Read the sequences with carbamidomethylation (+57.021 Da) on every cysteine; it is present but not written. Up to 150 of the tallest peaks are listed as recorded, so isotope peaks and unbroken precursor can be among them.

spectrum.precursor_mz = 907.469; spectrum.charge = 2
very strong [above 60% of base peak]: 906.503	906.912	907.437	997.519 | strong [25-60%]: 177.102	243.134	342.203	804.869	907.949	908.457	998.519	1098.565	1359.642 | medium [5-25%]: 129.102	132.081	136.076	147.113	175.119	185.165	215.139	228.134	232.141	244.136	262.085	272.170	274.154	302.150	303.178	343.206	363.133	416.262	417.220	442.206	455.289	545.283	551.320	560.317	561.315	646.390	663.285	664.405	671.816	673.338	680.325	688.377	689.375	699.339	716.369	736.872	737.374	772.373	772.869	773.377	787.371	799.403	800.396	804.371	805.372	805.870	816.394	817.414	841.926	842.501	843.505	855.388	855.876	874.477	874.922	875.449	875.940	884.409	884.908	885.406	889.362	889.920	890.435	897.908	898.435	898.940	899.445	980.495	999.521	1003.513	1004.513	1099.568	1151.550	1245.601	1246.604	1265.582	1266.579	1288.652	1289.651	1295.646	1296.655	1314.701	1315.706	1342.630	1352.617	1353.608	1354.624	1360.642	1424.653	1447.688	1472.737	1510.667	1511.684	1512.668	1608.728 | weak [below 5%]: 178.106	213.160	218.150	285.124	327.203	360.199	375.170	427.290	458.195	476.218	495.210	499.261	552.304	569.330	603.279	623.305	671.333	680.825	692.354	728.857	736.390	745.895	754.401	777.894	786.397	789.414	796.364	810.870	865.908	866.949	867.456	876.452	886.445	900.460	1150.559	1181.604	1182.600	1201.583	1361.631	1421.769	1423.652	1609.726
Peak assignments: 175.119 -> y1; 232.141 -> y2; 360.199 -> y3; 417.220 -> y4; 545.283 -> y5; 673.338 -> y6; 900.460 -> y8; 997.519 -> y9; 499.261 -> y9++; 1098.565 -> y10; 1245.601 -> y11; 623.305 -> y11++; 1359.642 -> y12; 680.325 -> y12++; 1472.737 -> y13; 736.872 -> y13++; 786.397 -> y14++; 243.134 -> b2; 342.203 -> b3; 455.289 -> b4; 569.330 -> b5; 716.369 -> b6; 817.414 -> b7; 980.495 -> y9-NH3; 1181.604 -> y11-CH4SO; 1295.646 -> y12-CH4SO; 1342.630 -> y12-NH3; 671.816 -> y12-NH3++; 754.401 -> y14-CH4SO++; 777.894 -> y14-NH3++; 841.926 -> y15-H2O++; 551.320 -> b5-H2O; 552.304 -> b5-NH3; 699.339 -> b6-NH3; 799.403 -> b7-H2O; 215.139 -> a2; 427.290 -> a4; 789.414 -> a7; 185.165 -> int. VI-CO; 213.160 -> int. VI; 228.134 -> int. IN; 262.085 -> int. NM[Oxidation]; 327.203 -> int. VIN; 363.133 -> int. NM[Oxidation]T; 375.170 -> int. INM[Oxidation]; 442.206 -> int. QQGQ; 476.218 -> int. INM[Oxidation]T; 244.136 -> b2 isotope; 343.206 -> b3 isotope; 680.825 -> y12++ isotope; 737.374 -> y13++ isotope; 998.519 -> y9 isotope; 999.521 -> y9 2nd isotope; 1099.568 -> y10 isotope; 1182.600 -> y11-CH4SO isotope; 1246.604 -> y11 isotope; 1296.655 -> y12-CH4SO isotope; 1360.642 -> y12 isotope
First choice: LEVINM[Oxidation]TPLNQQGQGR
Assignment confidence: high
Formula: C75H128N24O26S | Calculated mass: 1812.9152 Da | Matched intensity: 40% | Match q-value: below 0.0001

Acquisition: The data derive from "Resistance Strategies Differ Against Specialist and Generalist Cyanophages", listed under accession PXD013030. Sample details: organism: Synechococcus; treatment: cyanophage infection. For digestion, trypsin was used. MS instrument: Q Exactive | fragmentation: HCD.